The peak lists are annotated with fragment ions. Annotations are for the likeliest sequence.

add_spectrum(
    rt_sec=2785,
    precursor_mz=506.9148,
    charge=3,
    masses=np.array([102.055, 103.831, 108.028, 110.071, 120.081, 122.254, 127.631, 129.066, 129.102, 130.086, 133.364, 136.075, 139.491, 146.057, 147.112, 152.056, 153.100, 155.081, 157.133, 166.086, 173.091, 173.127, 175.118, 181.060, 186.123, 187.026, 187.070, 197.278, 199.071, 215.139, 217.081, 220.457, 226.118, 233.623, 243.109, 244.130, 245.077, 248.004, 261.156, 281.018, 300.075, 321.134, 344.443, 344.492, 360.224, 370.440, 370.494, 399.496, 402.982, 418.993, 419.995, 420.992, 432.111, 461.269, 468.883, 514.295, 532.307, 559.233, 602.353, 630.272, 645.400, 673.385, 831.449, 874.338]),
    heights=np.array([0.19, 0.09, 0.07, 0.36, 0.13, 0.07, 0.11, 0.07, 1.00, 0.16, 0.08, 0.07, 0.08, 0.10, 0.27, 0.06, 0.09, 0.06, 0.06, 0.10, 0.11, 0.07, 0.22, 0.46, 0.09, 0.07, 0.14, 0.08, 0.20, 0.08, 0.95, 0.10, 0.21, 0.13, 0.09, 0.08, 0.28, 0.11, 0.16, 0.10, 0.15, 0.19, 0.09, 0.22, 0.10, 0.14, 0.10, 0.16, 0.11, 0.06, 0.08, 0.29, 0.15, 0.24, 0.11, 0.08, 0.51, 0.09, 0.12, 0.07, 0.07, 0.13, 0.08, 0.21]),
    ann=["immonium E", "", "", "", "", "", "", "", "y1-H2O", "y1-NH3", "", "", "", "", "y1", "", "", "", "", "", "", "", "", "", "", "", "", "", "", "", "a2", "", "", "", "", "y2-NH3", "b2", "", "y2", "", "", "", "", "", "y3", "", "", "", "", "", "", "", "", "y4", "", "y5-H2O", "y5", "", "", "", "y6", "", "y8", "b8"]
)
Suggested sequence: DEADEKDAIATVNK, 99%
Modified residues: none
Chemical formula: C62H103N17O27
Calculated monoisotopic mass: 1517.7209 Da
Precursor mass error: +1.1 ppm
Matched intensity: 42%
Cleavages seen: 8 of 13
Protein: Small ribosomal subunit protein bS1 (rpsA, P0AG69)
Neutral mass: 1517.723 Da
Order not shown by the fragments: D1-E2, A3-K6, D7-A8

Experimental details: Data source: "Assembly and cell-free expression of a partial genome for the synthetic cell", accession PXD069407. Digestion protease: trypsin. The instrument in this experiment was Q Exactive.